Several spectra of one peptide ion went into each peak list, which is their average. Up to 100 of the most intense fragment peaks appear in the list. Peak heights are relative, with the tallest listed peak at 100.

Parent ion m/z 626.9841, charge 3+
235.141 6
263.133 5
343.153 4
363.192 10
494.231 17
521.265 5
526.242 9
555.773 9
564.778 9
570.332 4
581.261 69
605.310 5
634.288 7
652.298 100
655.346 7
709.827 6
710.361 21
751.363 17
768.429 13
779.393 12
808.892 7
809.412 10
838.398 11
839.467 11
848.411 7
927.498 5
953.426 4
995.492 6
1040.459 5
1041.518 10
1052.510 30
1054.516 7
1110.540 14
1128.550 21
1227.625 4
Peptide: YVVVHGIASDSVASMTSR (confident, 99%)
Order not shown by the fragments: Y1-V2, H5-G6, T16-R18
Peak labels: 652.298 = y6, 581.261 = y5, 1128.550 = b11, 751.363 = y7, 494.231 = y4, 1110.540 = b11-H2O, 768.429 = b7, 839.467 = b8, 838.398 = y8, 1041.518 = b10, 363.192 = y3, 564.778 = b11²⁺, 555.773 = b11-H2O²⁺, 808.892 = y16²⁺, 634.288 = y6-H2O, 655.346 = b6, 235.141 = a2, 709.827 = y14²⁺, 263.133 = b2, 521.265 = b10²⁺, 1040.459 = y10, 605.310 = b12-H2O²⁺, 953.426 = y9, 1227.625 = b12

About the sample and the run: Organism(s): Zea mays. Fragmentation was done with CID.